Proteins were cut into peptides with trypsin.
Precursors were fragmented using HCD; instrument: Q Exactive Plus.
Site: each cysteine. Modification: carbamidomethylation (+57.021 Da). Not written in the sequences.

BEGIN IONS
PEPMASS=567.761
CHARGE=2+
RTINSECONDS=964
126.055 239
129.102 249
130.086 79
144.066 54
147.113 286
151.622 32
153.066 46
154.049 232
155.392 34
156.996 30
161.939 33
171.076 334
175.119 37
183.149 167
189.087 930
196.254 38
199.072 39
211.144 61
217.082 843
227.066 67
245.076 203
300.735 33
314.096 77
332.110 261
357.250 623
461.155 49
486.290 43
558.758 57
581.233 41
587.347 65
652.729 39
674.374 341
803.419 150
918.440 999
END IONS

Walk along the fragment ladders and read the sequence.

The neutral mass of the precursor (m/z 567.761, 2+) is 1133.507 Da.

From a start of water plus a proton (19.018), the y ions read from the C-terminal end:
y1 147.113: +128.095 = K
y3 357.250: +210.137 = tentatively L/I + P, order unknown
y4 486.290: +129.040 = E
y5 587.347: +101.057 = T
y6 674.374: +87.027 = S
y7 803.419: +129.045 = E
y8 918.440: +115.021 = D
The gap from the last y ion to the whole peptide (MH+) is 216.07, which corresponds to tentatively D + T, or E + S, order unknown

The b series goes from the N-terminus, and its starting value is a proton (1.007):
b2 217.082: +216.075 = tentatively D + T, or E + S, order unknown
b3 332.110: +115.028 = D
b4 461.155: +129.045 = E

These singly charged ions give only part of the sequence: {216.075}DESTE{210.137}K.

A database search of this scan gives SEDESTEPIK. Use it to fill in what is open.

Gap 216.075 -> SE (216.075)
Gap 210.137 -> PI (210.137)
Total: 1133.509 Da calculated, 1133.507 Da from the precursor.

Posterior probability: 99%
Matched peaks:
918.440 → y8
189.087 → a2
217.082 → b2
357.250 → y3
674.374 → y6
147.113 → y1
332.110 → b3
129.102 → y1-18
245.076 → int. ED
183.149 → int. PI-28
803.419 → y7
130.086 → y1-17
314.096 → b3-18
227.066 → int. ED-18
587.347 → y5
211.144 → int. PI
558.758 → prec-18^2
461.155 → b4
486.290 → y4
199.072 → b2-18